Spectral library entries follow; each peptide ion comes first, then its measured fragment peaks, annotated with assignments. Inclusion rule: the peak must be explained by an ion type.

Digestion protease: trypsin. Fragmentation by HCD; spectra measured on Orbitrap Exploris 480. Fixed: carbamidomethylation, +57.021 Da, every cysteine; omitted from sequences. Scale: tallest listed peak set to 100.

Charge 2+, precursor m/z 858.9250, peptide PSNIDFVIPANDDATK
129.102; 4 "y1-H2O" | 147.112; 5 "y1" | 157.097; 3 "a2" | 167.081; 2 "b2-H2O" | 185.092; 4 "b2" | 200.139; 4 "internal NI-CO" | 202.082; 3 "internal SN" | 228.132; 2 "internal NI" | 248.160; 2 "y2" | 281.124; 9 "b3-H2O" |
299.134; 28 "b3" | 319.196; 2 "y3" | 343.161; 3 "internal NID" | 362.171; 2 "internal DFV" | 384.224; 15 "a4" | 412.219; 16 "b4" | 434.223; 4 "y4" | 509.234; 4 "b5-H2O" | 510.219; 4 "b5-NH3" | 513.193; 4 "internal PANDD" |
527.245; 21 "b5" | 549.254; 3 "y5" | 584.228; 2 "internal PANDDA" | 646.319; 4 "a6" | 656.301; 3 "b6-H2O" | 657.287; 4 "b6-NH3" | 663.295; 4 "y6" | 674.314; 13 "b6" | 734.328; 3 "y7" | 745.389; 5 "a7" |
755.374; 3 "b7-H2O" | 756.356; 6 "b7-NH3" | 773.382; 17 "b7" | 813.367; 5 "y8-H2O" | 814.353; 4 "y8-NH3" | 831.382; 100 "y8" | 849.926; 3 "precursor-H2O(2+)" | 869.447; 3 "b8-NH3" | 886.465; 10 "b8" | 944.467; 38 "y9" |
1043.535; 20 "y10" | 1190.603; 18 "y11" | 1305.630; 26 "y12" | 1418.715; 5 "y13" | 1619.790; 2 "y15"
Certainty: 99%

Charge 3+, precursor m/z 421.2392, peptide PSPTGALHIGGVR
110.071; 43 "imm. H" | 157.097; 100 "a2" | 157.132; 7 "internal AL-CO" | 158.102; 5 "a2 isotope" | 167.081; 7 "b2-H2O" | 171.112; 31 "internal IG" | 175.119; 18 "y1" | 185.092; 65 "b2" | 185.128; 5 "internal AL" | 199.107; 19 "internal PT" |
230.113; 7 "internal TGA" | 256.129; 7 "internal PTG" | 319.690; 25 "y6(2+)" | 327.166; 17 "internal PTGA" | 359.876; 34 "y11(3+)" | 376.233; 7 "y7(2+)" | 381.200; 7 "b8(2+)" | 388.229; 53 "y4" | 440.259; 40 "y9(2+)" | 481.779; 11 "y10-H2O(2+)" |
490.785; 54 "y10(2+)" | 501.314; 52 "y5" | 511.248; 4 "b6" | 530.304; 7 "y11-H2O(2+)" | 539.311; 81 "y11(2+)" | 573.822; 6 "y12-H2O(2+)" | 577.307; 13 "internal PTGALH" | 582.827; 28 "y12(2+)" | 624.336; 6 "b7" | 638.373; 57 "y6" |
751.456; 25 "y7" | 822.493; 9 "y8" | 879.515; 39 "y9" | 980.563; 33 "y10"
Certainty: 99%

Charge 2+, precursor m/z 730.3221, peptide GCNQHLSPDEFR
110.071; 11 "imm. H" | 175.119; 25 "y1" | 218.059; 17 "b2" | 322.186; 32 "y2" | 451.229; 23 "y3" | 460.162; 7 "b4" | 500.744; 18 "y8(2+)" | 569.223; 22 "a5" | 597.221; 33 "b5" | 621.794; 13 "y10(2+)" |
663.308; 47 "y5" | 682.304; 17 "a6" | 693.279; 9 "b6-NH3" | 710.302; 38 "b6" | 750.340; 100 "y6" | 797.334; 26 "b7" | 863.423; 74 "y7" | 1000.483; 54 "y8" | 1009.417; 10 "b9" | 1128.549; 9 "y9" |
1242.590; 9 "y10"
Certainty: 99%